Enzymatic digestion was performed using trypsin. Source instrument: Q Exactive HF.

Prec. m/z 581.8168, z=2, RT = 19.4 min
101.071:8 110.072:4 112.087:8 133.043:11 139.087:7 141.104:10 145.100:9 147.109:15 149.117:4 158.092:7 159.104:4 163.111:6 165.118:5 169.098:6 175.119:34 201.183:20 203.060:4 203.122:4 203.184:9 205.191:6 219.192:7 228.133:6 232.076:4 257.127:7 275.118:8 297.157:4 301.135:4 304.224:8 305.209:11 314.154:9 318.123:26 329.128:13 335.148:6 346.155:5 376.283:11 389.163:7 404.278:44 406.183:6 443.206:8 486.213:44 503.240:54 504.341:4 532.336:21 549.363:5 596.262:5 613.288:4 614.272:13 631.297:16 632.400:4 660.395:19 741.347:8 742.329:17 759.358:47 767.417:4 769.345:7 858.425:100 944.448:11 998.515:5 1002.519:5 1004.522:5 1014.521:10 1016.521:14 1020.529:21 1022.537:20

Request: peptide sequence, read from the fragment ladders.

The precursor's neutral mass is 1161.619 Da, given m/z 581.8168 and charge 2+.

y series read C-terminus first; origin at water plus a proton (19.018):
y1 175.119: +156.101 = R
y2 335.148: +160.029 = C(+57.02)
y3 406.183: +71.035 = A
y4 503.240: +97.057 = P
y5 631.297: +128.057 = Q
y6 759.358: +128.061 = Q
What remains between the final y ion and the whole peptide (MH+)? 403.27 = V with the terminal +304.21

b series, N-terminal end first, starting from the mass of a proton (1.007):
b1 404.278: +403.271 = V with the terminal +304.21
b2 532.336: +128.058 = Q
b3 660.395: +128.059 = Q

The match is the peptide [iTRAQ8plex]-VQQPAC[Carbamidomethyl]R. Its calculated mass is 1161.623 Da.

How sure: very strong
Fragment assignments: y4+ at 503.24, y6+ at 759.36, y4-NH3+ at 486.21, b1+ at 404.28, y1+ at 175.12, y2-NH3+ at 318.12, b2+ at 532.34, b3+ at 660.40, y6-NH3+ at 742.33, y5+ at 631.30, internal PAC[Carbamidomethyl] at 329.13, y5-NH3+ at 614.27, a1+ at 376.28, imm. C(cam) at 133.04, imm. Q at 101.07, imm. R-NH3 at 112.09, y1-NH3+ at 158.09, y3-NH3+ at 389.16, y2+ at 335.15, internal PA at 169.10, y3+ at 406.18, internal QPA at 297.16, internal AC[Carbamidomethyl] at 232.08, a3+ at 632.40, a2+ at 504.34